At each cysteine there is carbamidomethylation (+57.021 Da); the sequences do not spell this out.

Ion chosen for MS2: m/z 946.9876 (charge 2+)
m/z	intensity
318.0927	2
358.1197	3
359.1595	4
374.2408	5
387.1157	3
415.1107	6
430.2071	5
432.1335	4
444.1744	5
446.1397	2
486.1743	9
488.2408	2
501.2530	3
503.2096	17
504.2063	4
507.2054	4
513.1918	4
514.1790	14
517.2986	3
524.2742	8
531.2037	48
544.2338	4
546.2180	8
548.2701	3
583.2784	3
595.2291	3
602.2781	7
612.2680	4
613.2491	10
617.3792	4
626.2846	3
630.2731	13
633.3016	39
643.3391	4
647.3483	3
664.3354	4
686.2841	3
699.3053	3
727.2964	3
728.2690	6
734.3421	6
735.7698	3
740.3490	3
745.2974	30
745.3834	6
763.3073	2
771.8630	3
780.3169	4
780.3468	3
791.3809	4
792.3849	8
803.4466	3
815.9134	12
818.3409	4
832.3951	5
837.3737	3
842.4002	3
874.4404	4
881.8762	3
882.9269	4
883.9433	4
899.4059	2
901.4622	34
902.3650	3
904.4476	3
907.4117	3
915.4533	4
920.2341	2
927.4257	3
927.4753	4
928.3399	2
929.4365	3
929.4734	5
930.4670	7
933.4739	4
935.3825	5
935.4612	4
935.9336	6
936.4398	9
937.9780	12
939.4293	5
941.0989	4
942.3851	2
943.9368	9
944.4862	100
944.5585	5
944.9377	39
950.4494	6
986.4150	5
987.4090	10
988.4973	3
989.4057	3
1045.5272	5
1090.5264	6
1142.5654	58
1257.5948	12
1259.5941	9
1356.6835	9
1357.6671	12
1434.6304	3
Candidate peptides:
  IPVLGHADGICHVYVDK [90%]
Modifications: only the fixed ones
Monoisotopic mass: 1891.9615 Da
Precursor error: -0.4 ppm
Share of listed intensity explained: 6%
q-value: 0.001
Measured neutral mass: 1891.961 Da
Peak annotations: [(524.2742, "y4"), (617.3792, "b6"), (792.3849, "y14++"), (803.4466, "b8"), (937.9780, "p-H2O++"), (1090.5264, "y9"), (1259.5941, "y11-NH3")]

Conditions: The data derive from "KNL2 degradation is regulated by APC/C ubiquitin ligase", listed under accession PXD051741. Species of origin: Arabidopsis thaliana. Sample conditions: extract: IgG bead affinity purification, in-gel tryptic digest. Digestion was done with trypsin. Instrument: maXis.